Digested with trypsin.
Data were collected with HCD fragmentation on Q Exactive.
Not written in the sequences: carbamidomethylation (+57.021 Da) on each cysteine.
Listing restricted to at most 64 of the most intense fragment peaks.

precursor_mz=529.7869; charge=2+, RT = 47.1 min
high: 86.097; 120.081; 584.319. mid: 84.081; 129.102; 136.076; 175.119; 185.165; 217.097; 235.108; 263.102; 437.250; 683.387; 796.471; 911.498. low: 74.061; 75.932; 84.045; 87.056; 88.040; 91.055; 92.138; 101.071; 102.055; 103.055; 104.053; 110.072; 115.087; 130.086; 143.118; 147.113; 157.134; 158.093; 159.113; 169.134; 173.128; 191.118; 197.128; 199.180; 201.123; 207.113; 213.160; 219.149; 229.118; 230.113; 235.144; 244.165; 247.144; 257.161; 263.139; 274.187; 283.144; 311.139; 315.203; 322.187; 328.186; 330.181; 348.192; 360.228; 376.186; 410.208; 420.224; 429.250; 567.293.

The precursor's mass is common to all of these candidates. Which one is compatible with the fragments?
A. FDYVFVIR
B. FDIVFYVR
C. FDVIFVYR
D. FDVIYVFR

B, i.e. FDIVFYVR. b and y ions matched in the spectrum: 4 for A, 9 for B, 6 for C and 6 for D.

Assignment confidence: very strong, 99%
Matched peaks: 86.097 = imm L/I, 88.040 = imm D, 120.081 = imm F, 136.076 = imm Y, 158.093 = y1-NH3, 175.119 = y1, 185.165 = internal IV-CO, 201.123 = internal DI-CO, 213.160 = internal IV, 219.149 = internal VF-CO, 229.118 = internal DI, 235.108 = a2, 235.144 = internal YV-CO, 247.144 = internal VF, 257.161 = y2-NH3, 263.102 = b2, 263.139 = internal YV, 274.187 = y2, 283.144 = internal FY-CO, 311.139 = internal FY, 328.186 = internal DIV, 348.192 = a3, 360.228 = internal IVF, 376.186 = b3, 410.208 = internal VFY, 420.224 = y3-NH3, 437.250 = y3, 567.293 = y4-NH3, 584.319 = y4, 683.387 = y5, 796.471 = y6, 911.498 = y7